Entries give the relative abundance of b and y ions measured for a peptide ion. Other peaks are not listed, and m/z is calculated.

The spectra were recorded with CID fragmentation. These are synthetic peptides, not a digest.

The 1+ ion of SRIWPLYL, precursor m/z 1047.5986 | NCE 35
295.165	5	y2
357.224	8	b3
408.249	4	y3
505.302	56	y4
543.304	30	b4
640.357	3	b5
691.381	26	y5
753.441	25	b6
804.465	3	y6
916.504	100	b7
960.567	8	y7

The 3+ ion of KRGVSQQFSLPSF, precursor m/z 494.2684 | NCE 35
166.086	9	y1
221.150	1	b4(2+)
253.118	3	y2
285.203	1	b2
328.696	1	b6(2+)
342.225	1	b3
350.171	21	y3
392.725	1	b7(2+)
463.255	1	y4
466.259	3	b8(2+)
509.775	3	b9(2+)
528.325	1	b5
550.287	1	y5
566.317	100	b10(2+)
614.844	15	b11(2+)
656.384	1	b6
658.359	57	b12(2+)
697.356	1	y6
784.442	1	b7
825.414	1	y7
931.511	1	b8
1018.543	1	b9
1131.627	1	b10

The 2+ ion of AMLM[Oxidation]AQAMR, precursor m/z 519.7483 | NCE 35
175.119	11	y1
203.085	11	b2
253.131	1	y4(2+)
306.159	10	y2
316.169	10	b3
362.167	2	y6(2+)
377.197	19	y3
418.710	100	y7(2+)
463.204	18	b4
484.230	11	y8(2+)
505.255	17	y4
534.241	7	b5
576.292	23	y5
662.300	13	b6
723.328	31	y6
733.337	9	b7
836.412	29	y7
864.378	12	b8
967.452	1	y8

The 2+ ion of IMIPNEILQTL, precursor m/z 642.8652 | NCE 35
233.150	13	y2
245.132	30	b2
358.216	37	b3
361.208	13	y3
455.269	7	b4
474.292	34	y4
569.312	13	b5
587.376	31	y5
698.354	32	b6
716.419	4	y6
811.438	48	b7
830.462	2	y7
924.522	18	b8
927.515	100	y8
1040.599	7	y9
1052.581	25	b9
1153.629	4	b10
1171.639	2	y10

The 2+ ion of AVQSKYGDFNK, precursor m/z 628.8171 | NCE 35
261.156	6	y2
299.171	16	b3
372.172	2	y6(2+)
386.203	15	b4
408.224	81	y3
425.209	1	b8(2+)
436.219	1	y7(2+)
479.735	3	y8(2+)
498.743	1	b9(2+)
514.298	9	b5
523.251	11	y4
543.764	61	y9(2+)
580.273	44	y5
593.299	21	y10(2+)
677.362	18	b6
734.383	6	b7
743.336	100	y6
849.410	73	b8
871.431	22	y7
958.463	70	y8
996.479	9	b9
1086.521	22	y9
1110.521	13	b10

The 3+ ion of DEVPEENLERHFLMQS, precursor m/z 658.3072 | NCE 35
234.108	1	y2
245.077	10	b2
344.145	8	b3
365.149	1	y3
441.198	1	b4
478.233	1	y4
524.256	1	y8(2+)
580.798	1	y9(2+)
606.281	4	b10(2+)
625.301	1	y5
637.819	2	y10(2+)
674.810	1	b11(2+)
699.283	1	b6
702.340	1	y11(2+)
748.344	1	b12(2+)
762.360	1	y6
766.862	1	y12(2+)
804.886	2	b13(2+)
813.326	1	b7
815.388	100	y13(2+)
864.922	24	y14(2+)
870.406	5	b14(2+)
918.461	1	y7
926.410	1	b8
929.444	1	y15(2+)
934.436	11	b15(2+)
1047.504	1	y8
1055.453	1	b9
1160.588	1	y9
1211.554	1	b10
1274.631	1	y10
1348.613	1	b11
1403.674	1	y11
1495.681	1	b12

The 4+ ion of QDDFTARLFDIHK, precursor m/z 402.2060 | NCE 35
133.090	1	y3(3+)
142.589	2	y2(2+)
147.113	5	y1
171.432	1	y4(3+)
199.132	100	y3(2+)
220.455	1	y5(3+)
244.093	6	b2
256.645	1	y4(2+)
258.150	1	y6(3+)
284.172	9	y2
310.184	3	y7(3+)
330.179	2	y5(2+)
333.863	13	y8(3+)
359.120	4	b3
367.545	91	y9(3+)
386.721	8	y6(2+)
416.568	30	y10(3+)
417.691	1	b7(2+)
454.910	18	y11(3+)
464.772	3	y7(2+)
474.233	3	b8(2+)
487.237	10	b12(3+)
493.253	14	y12(3+)
500.290	46	y8(2+)
506.188	12	b4
512.283	7	y4
547.767	2	b9(2+)
550.814	33	y9(2+)
605.280	34	b10(2+)
607.236	1	b5
624.348	5	y10(2+)
659.351	2	y5
678.273	1	b6
681.862	1	y11(2+)
772.435	1	y6
834.374	1	b7

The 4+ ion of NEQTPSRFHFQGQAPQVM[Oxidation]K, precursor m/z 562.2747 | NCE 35
197.112	1	y3(2+)
244.093	11	b2
261.141	1	y4(2+)
294.148	3	y2
309.668	52	y5(2+)
345.186	8	y6(2+)
366.509	1	b9(3+)
372.151	3	b3
393.217	9	y3
407.196	1	b7(2+)
409.215	1	y7(2+)
415.532	1	b10(3+)
429.549	1	y11(3+)
437.726	2	y8(2+)
458.218	5	b11(3+)
473.199	2	b4
477.225	2	b12(3+)
478.571	3	y12(3+)
480.730	1	b8(2+)
501.755	3	y9(2+)
519.911	48	b13(3+)
521.275	13	y4
543.590	80	b14(3+)
549.260	16	b9(2+)
570.252	1	b5
575.290	1	y10(2+)
575.941	3	b15(3+)
591.967	8	y15(3+)
618.328	100	y5
618.627	100	b16(3+)
622.794	2	b10(2+)
643.819	1	y11(2+)
651.650	4	b17(3+)
657.284	5	b6
686.823	3	b11(2+)
689.365	16	y6
700.662	13	b18(3+)
711.350	1	y18(3+)
715.334	100	b12(2+)
717.353	1	y12(2+)
779.363	64	b13(2+)
795.404	1	y13(2+)
813.385	1	b7
814.882	67	b14(2+)
817.424	2	y7
863.408	1	b15(2+)
874.445	3	y8
887.446	2	y15(2+)
927.438	5	b16(2+)
960.453	1	b8
976.972	1	b17(2+)
1002.504	1	y9
1097.512	1	b9
1244.581	1	b10

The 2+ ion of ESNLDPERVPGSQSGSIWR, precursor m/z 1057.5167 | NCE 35
331.125	1	b3
361.198	1	y2
444.209	1	b4
474.282	1	y3
489.244	1	y9(2+)
520.754	1	b9(2+)
559.236	1	b5
561.314	1	y4
569.280	1	b10(2+)
587.304	1	y11(2+)
597.791	1	b11(2+)
618.336	1	y5
665.355	7	y12(2+)
705.336	1	b13(2+)
705.368	1	y6
729.876	1	y13(2+)
778.402	100	y14(2+)
785.331	1	b7
833.426	1	y7
835.916	1	y15(2+)
877.421	1	b17(2+)
892.458	1	y16(2+)
920.458	1	y8
941.432	2	b8
949.479	1	y17(2+)
970.461	1	b18(2+)
977.480	1	y9
992.995	6	y18(2+)
1040.501	6	b9
1074.533	10	y10
1137.553	1	b10
1173.601	4	y11
1194.575	1	b11
1281.607	1	b12
1329.702	1	y12
1409.666	1	b13
1458.745	1	y13
1496.698	1	b14
1555.798	1	y14
1640.751	1	b16
1670.824	1	y15
1939.914	1	b18

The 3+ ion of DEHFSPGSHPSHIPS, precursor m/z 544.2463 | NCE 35
191.572	1	b3(2+)
203.103	20	y2
227.126	1	y4(2+)
245.077	1	b2
265.106	1	b4(2+)
308.622	1	b5(2+)
316.187	2	y3
319.169	1	y6(2+)
357.148	1	b6(2+)
382.136	3	b3
385.659	2	b7(2+)
429.175	3	b8(2+)
431.214	25	y8(2+)
453.246	2	y4
459.725	3	y9(2+)
497.704	6	b9(2+)
508.251	11	y10(2+)
529.204	15	b4
546.231	1	b10(2+)
551.767	1	y11(2+)
616.236	3	b5
625.302	7	y12(2+)
637.330	5	y6
658.276	27	b12(2+)
693.831	4	y13(2+)
713.289	2	b6
714.818	100	b13(2+)
758.352	1	y14(2+)
770.310	3	b7
774.389	1	y7
857.342	1	b8
861.421	1	y8
918.443	1	y9
994.401	1	b9
1015.496	1	y10
1091.454	1	b10
1102.528	1	y11
1178.486	1	b11
1315.545	1	b12

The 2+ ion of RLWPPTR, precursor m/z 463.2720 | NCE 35
175.119	56	y1
270.192	13	b2
276.167	6	y2
277.166	6	b4(2+)
328.679	3	y5(2+)
373.219	8	y3
376.216	8	b6(2+)
385.221	8	y6(2+)
456.272	100	b3
470.272	43	y4
553.325	17	b4
650.377	10	b5
656.352	48	y5
751.425	73	b6
769.436	60	y6

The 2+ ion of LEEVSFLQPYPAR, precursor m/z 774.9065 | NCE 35
243.134	3	b2
246.156	1	y2
343.209	13	y3
366.195	1	y6(2+)
372.177	5	b3
471.245	6	b4
496.272	1	y8(2+)
506.272	3	y4
558.277	8	b5
589.322	1	y10(2+)
603.325	100	y5
653.843	6	y11(2+)
705.345	10	b6
718.364	3	y12(2+)
731.383	46	y6
818.429	21	b7
844.468	19	y7
946.488	48	b8
991.536	11	y8
1043.541	2	b9
1078.568	26	y9
1177.636	5	y10
1206.604	13	b10
1303.657	1	b11
1306.679	3	y11
1374.694	3	b12